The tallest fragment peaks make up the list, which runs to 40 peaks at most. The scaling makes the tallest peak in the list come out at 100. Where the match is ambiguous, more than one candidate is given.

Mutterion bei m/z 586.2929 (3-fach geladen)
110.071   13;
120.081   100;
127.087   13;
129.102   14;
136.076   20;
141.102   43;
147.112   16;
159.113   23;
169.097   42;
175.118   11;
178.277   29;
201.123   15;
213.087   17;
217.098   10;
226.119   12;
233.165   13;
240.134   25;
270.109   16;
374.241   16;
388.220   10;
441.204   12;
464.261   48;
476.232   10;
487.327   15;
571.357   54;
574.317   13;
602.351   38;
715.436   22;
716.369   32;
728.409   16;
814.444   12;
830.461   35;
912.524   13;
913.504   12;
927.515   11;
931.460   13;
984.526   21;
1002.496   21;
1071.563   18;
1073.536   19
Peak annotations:
175.118  y(1) +R
571.357  y(5)
814.444  y(7) +QD
913.504  y(8) +V
574.317  y(10) 2+ +PH
110.071  Imm-H
120.081  Imm-F
Likeliest peptide: FDLSM[Oxidation]PHVQDPSLVR
Match confidence: 0.90
Not ruled out: nothing close
Formula: C77H121N21O24S
Theoretical neutral mass: 1755.8614 Da
Cleavages seen: 5 of 14
Species: Homo sapiens
Order not fixed by the main ion series: F1-M5, P6-H7, Q9-D10, P11-V14
Probably mixed in: VSGPDLDLNLK, charge 2, m/z 585.82; its peaks: y(1) 147.112, y(3) 374.241, y(4) 487.327, y(5) 602.351, y(6) 715.436, y(7) 830.461, y(8) 927.515, y(10) 1071.563

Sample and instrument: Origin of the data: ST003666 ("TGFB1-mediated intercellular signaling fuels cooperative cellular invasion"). Sample source (organism): Homo sapiens. Recorded for this sample: material: conditioned medium; strain: leader subpopulation. The proteins had been digested by trypsin. Peptides were fragmented with HCD and the spectra were recorded on Thermo Orbitrap Fusion Lumos Tribrid.